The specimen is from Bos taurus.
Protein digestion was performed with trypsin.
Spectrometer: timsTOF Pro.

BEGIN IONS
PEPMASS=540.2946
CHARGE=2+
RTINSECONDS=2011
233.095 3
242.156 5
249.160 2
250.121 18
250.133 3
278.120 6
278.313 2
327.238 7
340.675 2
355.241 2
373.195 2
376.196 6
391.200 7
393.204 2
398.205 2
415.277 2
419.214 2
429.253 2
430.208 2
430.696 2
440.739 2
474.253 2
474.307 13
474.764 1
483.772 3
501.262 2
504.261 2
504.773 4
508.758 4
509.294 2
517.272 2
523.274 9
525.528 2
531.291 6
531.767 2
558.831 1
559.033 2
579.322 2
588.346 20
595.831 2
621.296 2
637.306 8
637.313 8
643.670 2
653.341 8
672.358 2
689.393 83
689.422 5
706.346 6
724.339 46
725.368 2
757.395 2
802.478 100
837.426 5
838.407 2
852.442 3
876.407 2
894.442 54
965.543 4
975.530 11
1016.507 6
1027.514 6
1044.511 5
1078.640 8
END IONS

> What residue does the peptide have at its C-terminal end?
It is arginine (R).

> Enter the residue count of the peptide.
9 residues long.

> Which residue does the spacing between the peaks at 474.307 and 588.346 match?
Difference 114.039, in line with asparagine (N) (residue mass 114.043).

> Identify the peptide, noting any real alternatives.
NYITNSLVR (near certain)

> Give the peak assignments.
802.48 = y7, 689.39 = y6, 588.35 = y5, 250.12 = a2, 474.31 = y4, 391.20 = b3, 531.29 = precursor-H2O(2+), 965.54 = y8, 474.76 = y8-NH3(2+)

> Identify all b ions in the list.
b3.

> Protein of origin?
N-fatty-acyl-amino acid synthase/hydrolase PM20D1 (PM20D1, Q2T9M7), residues 328 to 336.